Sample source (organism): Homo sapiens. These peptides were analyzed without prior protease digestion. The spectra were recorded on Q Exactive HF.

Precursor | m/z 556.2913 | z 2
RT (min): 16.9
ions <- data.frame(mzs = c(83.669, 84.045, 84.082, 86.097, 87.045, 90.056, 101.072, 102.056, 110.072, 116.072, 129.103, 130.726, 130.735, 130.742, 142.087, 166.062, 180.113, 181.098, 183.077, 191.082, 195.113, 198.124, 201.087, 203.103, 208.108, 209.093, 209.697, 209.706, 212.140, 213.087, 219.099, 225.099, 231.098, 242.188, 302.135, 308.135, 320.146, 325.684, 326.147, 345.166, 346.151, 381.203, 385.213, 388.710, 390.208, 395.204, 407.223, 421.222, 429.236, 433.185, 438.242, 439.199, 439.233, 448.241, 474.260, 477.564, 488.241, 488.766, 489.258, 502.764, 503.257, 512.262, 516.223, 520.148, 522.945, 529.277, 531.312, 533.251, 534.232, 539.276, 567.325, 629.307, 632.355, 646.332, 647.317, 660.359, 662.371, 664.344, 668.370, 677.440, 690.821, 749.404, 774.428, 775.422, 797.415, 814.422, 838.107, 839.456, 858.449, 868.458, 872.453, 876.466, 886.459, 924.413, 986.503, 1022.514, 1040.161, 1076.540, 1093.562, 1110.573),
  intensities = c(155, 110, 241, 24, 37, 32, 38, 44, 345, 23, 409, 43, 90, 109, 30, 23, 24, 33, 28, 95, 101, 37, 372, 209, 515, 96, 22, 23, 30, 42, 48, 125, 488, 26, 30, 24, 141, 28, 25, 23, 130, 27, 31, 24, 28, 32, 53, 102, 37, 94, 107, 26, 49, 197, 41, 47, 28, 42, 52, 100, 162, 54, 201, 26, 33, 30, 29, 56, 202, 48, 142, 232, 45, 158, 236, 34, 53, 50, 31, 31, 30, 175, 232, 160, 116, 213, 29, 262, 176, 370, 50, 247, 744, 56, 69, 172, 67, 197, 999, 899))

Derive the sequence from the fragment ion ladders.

A precursor at m/z 556.2913 with charge 2+ means a neutral mass of 1110.568 Da.

We read the y series from the C-terminus, starting from water plus a proton (19.018):
y1 90.056: +71.038 = A
y2 219.099: +129.043 = E
y3 320.146: +101.047 = T
y4 448.241: +128.095 = K
y6 662.371: +214.130 = a gap (could be L/I + T, in either order)
y7 749.404: +87.033 = S
y8 886.459: +137.055 = H
Step from the final y ion to the whole peptide (MH+): 225.12 = a gap (could be P + Q, in either order)

The b series goes from the N-terminus, and its starting value is a proton (1.007):
b? 664.344: +663.337 = a gap that this step does not resolve
b? 1022.514: +358.170 = a gap that this step does not resolve
Subtracting water and the last b ion from MH+: 71.05 = A

So far the sequence reads [225.12 Da]HS[214.130 Da]KTEA, with masses in place of the unread parts.

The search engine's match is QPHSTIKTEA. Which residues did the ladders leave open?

225.12 = QP (calculated 225.111)
214.130 = TI (calculated 214.132)
Total: 1110.567 Da calculated, 1110.568 Da from the precursor.

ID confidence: 0.99
Assignments: E-H2O immonium 84.045, K-NH3 immonium 84.082, L/I immonium 86.097, y1 90.056, a1 101.072, E immonium 102.056, H immonium 110.072, a2 198.124, y2-H2O 201.087, TE-CO internal 203.103, b2-H2O 208.108, b2-NH3 209.093, TE-H2O internal 213.087, y2 219.099, HS internal 225.099, TE internal 231.098, IK internal 242.188, y3-H2O 302.135, HST-H2O internal 308.135, y3 320.146, HST internal 326.147, b3-H2O 345.166, b3-NH3 346.151, b4-NH3 433.185, b8-H2O 2+ 438.242, HSTI internal 439.233, y4 448.241, b9-H2O 2+ 502.764, b9-NH3 2+ 503.257, b5-H2O 533.251, b5-NH3 534.232, b6-H2O 646.332, b6-NH3 647.317, y6 662.371, b6 664.344, y7 749.404, b7-H2O 774.428, b7-NH3 775.422, y8-H2O 868.458, b8-NH3 876.466, y8 886.459, b9 1022.514